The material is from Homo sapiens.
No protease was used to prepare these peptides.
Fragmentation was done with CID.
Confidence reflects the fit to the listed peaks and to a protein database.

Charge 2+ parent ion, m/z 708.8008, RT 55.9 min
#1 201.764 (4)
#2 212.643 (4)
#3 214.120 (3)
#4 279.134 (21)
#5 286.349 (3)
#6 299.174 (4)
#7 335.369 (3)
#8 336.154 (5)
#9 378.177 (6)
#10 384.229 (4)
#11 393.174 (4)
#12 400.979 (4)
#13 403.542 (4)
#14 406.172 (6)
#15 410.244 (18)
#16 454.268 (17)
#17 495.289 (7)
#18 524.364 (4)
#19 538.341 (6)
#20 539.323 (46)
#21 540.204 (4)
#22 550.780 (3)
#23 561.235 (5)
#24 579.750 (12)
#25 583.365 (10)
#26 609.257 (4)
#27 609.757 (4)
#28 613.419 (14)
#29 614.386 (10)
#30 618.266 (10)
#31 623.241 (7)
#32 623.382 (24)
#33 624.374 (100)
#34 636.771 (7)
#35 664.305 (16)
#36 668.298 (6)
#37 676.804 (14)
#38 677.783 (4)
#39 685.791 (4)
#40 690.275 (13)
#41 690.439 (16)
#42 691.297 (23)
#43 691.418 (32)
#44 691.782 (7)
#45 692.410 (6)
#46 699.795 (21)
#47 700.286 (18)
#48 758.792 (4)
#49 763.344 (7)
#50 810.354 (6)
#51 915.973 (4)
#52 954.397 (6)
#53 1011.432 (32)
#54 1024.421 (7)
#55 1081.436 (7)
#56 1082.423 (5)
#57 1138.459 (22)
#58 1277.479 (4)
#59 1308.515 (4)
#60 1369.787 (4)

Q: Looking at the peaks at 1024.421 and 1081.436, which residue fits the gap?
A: The match is glycine (G): gap 57.015, residue mass 57.021.

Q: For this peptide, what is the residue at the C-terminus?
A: Tyrosine (Y)

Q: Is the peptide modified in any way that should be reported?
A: Yes, the peptide has oxidation on M10.

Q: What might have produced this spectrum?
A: SGNFGGSRNM[+15.9949]GGPY
Confidence in the match: very high

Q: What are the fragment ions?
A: y2 279.13, y3 336.15, a4 378.18, y4 393.17, b4 406.17, y5 540.20, y11(2+) 579.75, b13-H2O(2+) 609.26, b13-NH3(2+) 609.76, b13(2+) 618.27, y12(2+) 636.77, parent-CH4SO(2+) 676.80, parent-H2O(2+) 699.80, parent-NH3(2+) 700.29, b8 763.34, y7 810.35, y9 954.40, y10 1011.43, b10 1024.42, b11 1081.44, b12 1138.46

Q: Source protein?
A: Heterogeneous nuclear ribonucleoproteins A2/B1 (HNRNPA2B1, P22626), residues 318 to 331.

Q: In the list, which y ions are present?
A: y2, y3, y4, y5, y7, y9, y10, y11 and y12.